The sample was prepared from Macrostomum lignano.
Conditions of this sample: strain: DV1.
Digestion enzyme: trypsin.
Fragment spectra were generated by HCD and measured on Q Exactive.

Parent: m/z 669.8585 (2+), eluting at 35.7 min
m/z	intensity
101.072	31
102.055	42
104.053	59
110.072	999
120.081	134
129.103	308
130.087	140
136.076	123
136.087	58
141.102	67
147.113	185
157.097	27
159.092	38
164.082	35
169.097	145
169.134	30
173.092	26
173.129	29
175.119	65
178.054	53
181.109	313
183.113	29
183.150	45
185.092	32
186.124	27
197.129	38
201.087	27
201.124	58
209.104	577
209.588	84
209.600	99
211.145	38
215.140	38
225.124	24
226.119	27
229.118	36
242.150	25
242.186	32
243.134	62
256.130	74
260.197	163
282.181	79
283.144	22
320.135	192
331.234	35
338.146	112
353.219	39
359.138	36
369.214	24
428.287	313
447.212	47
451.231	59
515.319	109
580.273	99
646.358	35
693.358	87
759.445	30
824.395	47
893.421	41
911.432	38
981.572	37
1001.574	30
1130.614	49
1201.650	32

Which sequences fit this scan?
1. HAELELMSPALK, probability 0.99

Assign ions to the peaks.
102.06 → Imm-E
104.05 → Imm-M
110.07 → Imm-H
129.10 → y1-H2O
130.09 → y1-NH3
141.10 → internal-PA-CO
147.11 → y1
157.10 → internal-SP-CO
169.10 → internal-PA
173.09 → internal-AE-CO
181.11 → a2
185.09 → internal-SP
201.09 → internal-AE
209.10 → b2
215.14 → internal-EL-CO
225.12 → internal-EL-H2O
242.19 → y2-H2O
243.13 → internal-EL
256.13 → internal-SPA
260.20 → y2
282.18 → internal-PAL
320.14 → b3-H2O
331.23 → y3
338.15 → b3
369.21 → internal-SPAL
428.29 → y4
447.21 → b8-H2O^2
451.23 → b4
515.32 → y5
580.27 → b5
646.36 → y6
693.36 → b6
759.45 → y7
824.40 → b7
893.42 → b8-H2O
911.43 → b8
1001.57 → y9
1130.61 → y10
1201.65 → y11

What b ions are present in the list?
b2, b3, b4, b5, b6, b7 and b8.

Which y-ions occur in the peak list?
y1, y2, y3, y4, y5, y6, y7, y9, y10 and y11.

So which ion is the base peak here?
Assignment for m/z 110.072: Imm-H, i.e. the immonium ion of histidine.